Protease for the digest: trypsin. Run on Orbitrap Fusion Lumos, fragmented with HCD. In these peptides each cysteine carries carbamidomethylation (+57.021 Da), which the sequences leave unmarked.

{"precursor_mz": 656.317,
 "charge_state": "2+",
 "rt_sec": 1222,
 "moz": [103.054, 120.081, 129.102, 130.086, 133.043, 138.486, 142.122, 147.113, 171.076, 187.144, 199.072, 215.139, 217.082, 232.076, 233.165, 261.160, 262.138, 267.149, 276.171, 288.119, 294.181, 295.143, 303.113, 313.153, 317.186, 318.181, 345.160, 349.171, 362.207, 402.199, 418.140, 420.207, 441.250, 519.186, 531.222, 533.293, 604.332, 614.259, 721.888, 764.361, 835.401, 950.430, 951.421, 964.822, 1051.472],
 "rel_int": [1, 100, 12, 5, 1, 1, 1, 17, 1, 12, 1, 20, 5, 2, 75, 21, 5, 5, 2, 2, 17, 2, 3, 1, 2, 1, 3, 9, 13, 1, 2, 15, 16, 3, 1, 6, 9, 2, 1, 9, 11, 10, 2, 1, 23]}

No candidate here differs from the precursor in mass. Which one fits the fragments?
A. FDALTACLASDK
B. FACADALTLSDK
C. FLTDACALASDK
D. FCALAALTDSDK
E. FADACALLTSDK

Answer: C

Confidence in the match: 99%
Fragment matches:
- 147.113: y1
- 262.138: y2
- 349.171: y3
- 420.207: y4
- 533.293: y5
- 604.332: y6
- 764.361: y7
- 835.401: y8
- 950.430: y9
- 1051.472: y10
- 261.160: b2
- 362.207: b3
- 129.102: y1-H2O
- 130.086: y1-NH3
- 402.199: y4-H2O
- 233.165: a2
- 187.144: int LT-CO
- 199.072: int TD-H2O
- 215.139: int LT
- 217.082: int TD
- 232.076: int AC
- 288.119: int TDA
- 303.113: int ACA
- 345.160: int CAL
- 418.140: int DACA
- 120.081: immonium F
- 133.043: immonium C(cam)